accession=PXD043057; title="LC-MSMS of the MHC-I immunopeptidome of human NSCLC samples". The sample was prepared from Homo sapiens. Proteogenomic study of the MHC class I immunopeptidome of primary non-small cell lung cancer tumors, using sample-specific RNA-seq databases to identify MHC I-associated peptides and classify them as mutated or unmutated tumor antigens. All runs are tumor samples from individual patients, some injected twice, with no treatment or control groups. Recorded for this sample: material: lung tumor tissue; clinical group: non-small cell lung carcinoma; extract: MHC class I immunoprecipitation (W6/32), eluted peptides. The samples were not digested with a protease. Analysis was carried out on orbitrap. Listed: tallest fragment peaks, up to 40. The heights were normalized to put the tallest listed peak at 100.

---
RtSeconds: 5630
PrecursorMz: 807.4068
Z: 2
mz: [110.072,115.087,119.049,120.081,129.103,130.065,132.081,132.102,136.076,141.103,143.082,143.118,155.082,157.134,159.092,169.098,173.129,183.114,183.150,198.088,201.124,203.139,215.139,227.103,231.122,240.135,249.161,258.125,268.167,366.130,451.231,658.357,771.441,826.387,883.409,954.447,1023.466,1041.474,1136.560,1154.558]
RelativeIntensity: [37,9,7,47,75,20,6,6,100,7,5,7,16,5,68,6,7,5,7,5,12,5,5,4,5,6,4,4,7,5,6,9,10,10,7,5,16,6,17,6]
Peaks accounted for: y1 at 132.102, y2 at 203.139, b2 at 169.098, b9 at 826.387, b10 at 883.409, b11 at 954.447, b12 at 1041.474, b13 at 1154.558, b12-H2O at 1023.466, b13-H2O at 1136.560, a2 at 141.103, Imm-W at 159.092
Candidates, best first:
  APSGGWNGVGASLWAAL | 99%
Chemical formula: C74H108N20O21
Monoisotopic mass: 1612.7998 Da
Precursor error: -0.5 ppm
Bond coverage: 8 of 16
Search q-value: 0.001
Organism: Homo sapiens
Neutral mass: 1612.799 Da